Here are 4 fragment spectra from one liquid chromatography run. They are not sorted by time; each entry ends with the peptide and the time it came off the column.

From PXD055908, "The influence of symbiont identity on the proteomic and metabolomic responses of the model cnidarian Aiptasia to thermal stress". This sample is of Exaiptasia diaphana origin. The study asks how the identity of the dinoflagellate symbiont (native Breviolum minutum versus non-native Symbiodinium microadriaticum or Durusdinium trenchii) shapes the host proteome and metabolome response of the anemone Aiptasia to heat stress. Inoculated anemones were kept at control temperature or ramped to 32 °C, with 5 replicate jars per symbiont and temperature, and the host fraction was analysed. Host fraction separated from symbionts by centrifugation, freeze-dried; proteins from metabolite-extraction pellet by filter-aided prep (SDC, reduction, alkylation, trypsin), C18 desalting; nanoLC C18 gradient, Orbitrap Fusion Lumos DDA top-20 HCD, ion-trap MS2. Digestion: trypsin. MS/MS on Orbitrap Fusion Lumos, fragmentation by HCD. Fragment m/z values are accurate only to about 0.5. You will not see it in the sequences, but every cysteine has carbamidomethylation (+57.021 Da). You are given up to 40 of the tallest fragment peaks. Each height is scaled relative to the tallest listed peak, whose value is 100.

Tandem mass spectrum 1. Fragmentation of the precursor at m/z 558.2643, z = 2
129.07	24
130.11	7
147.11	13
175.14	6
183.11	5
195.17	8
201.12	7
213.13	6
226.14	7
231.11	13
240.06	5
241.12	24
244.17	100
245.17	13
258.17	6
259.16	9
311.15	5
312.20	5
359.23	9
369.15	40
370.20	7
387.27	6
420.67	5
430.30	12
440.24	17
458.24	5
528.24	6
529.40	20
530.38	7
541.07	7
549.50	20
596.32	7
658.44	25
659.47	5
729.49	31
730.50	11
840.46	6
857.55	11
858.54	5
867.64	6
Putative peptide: EEQAEVADPK (99%)
Fragment ions: 244.17 y2+ | 369.15 b3-H2O+ | 729.49 y7+ | 658.44 y6+ | 129.07 y1-H2O+ | 241.12 b2-H2O+ | 529.40 y5+ | 549.50 precursor-H2O++ | 440.24 b4-H2O+ | 231.11 a2+ | 147.11 y1+ | 430.30 y4+ | 730.50 y7+ isotope | 857.55 y8+ | 259.16 b2+ | 359.23 y3+ or a3+ | 530.38 y5+ isotope | 226.14 y2-H2O+ | 387.27 b3+ | 840.46 y8-NH3+ | 458.24 b4+ | 659.47 y6+ isotope | 858.54 y8+ isotope
Recorded at 13.3 min

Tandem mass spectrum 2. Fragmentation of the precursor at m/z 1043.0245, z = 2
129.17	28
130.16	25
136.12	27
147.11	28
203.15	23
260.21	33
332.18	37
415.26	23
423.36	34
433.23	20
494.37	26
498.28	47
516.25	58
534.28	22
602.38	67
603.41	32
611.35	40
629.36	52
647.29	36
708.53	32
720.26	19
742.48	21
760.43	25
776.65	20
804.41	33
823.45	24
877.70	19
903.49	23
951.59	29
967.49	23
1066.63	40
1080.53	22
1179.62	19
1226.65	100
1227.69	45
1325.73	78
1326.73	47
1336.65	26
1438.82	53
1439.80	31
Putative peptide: SDETTLLVCDKDTLAYLK (99%)
Fragment ions: 1226.65 y10+ | 1325.73 y11+ | 516.25 b5-H2O+ | 1438.82 y12+ | 629.36 b6-H2O+ | 1326.73 y11+ isotope | 1227.69 y10+ isotope | 1066.63 y9+ | 332.18 b3+ | 647.29 b6+ | 423.36 y3+ | 260.21 y2+ | 708.53 y6+ | 1439.80 y12+ isotope | 951.59 y8+ | 129.17 y1-H2O+ | 147.11 y1+ | 136.12 imm. Y | 494.37 y4+ | 760.43 b7+ | 823.45 y7+ | 415.26 b4-H2O+ | 203.15 b2+ | 534.28 b5+ | 742.48 b7-H2O+ | 433.23 b4+ | 776.65 y13++ | 720.26 y12++ | 877.70 y15++
Recorded at 56.8 min

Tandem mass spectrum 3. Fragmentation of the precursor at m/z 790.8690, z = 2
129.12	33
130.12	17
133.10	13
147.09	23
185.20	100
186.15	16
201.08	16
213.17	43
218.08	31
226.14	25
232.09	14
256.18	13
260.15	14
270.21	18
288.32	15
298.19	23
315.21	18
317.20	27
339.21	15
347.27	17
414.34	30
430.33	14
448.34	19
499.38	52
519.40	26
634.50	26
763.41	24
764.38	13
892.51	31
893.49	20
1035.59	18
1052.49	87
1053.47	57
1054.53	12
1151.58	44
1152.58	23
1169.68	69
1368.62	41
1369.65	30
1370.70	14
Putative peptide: IVGCVCEEDATSIK (99%)
Fragment ions: 185.20 a2+ | 1052.49 y9+ | 1053.47 y9+ isotope | 1151.58 y10+ | 213.17 b2+ | 1368.62 y12+ | 129.12 y1-H2O+ | 892.51 y8+ | 1369.65 y12+ isotope | 519.40 y5+ | 634.50 y6+ | 763.41 y7+ | 1152.58 y10+ isotope | 147.09 y1+ | 893.49 y8+ isotope | 448.34 y4+ | 270.21 b3+ | 347.27 y3+ | 430.33 b4+ or y4-H2O+ | 260.15 y2+ | 764.38 y7+ isotope
Recorded at 32.1 min

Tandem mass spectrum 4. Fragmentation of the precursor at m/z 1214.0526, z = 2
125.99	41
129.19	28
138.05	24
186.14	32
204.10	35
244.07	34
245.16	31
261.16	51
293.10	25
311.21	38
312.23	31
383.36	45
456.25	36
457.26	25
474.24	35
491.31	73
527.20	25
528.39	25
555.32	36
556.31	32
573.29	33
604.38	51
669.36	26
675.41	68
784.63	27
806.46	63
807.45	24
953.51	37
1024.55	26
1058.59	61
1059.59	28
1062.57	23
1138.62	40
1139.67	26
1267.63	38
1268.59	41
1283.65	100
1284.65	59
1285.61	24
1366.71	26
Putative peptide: ETENVGSSQEVENAFMALTEGGK (99%)
Fragment ions: 491.31 y5+ | 675.41 y7+ | 806.46 y8+ | 261.16 y3+ | 604.38 y6+ | 1138.62 y11+ | 1267.63 y12+ | 953.51 y9+ | 555.32 b5-H2O+ | 456.25 b4-H2O+ | 204.10 y2+ | 474.24 b4+ | 573.29 b5+ | 186.14 y2-H2O+ | 129.19 y1-H2O+ | 1024.55 y10+ | 1139.67 y11+ isotope | 1366.71 y13+ | 807.45 y8+ isotope
Recorded at 68.5 min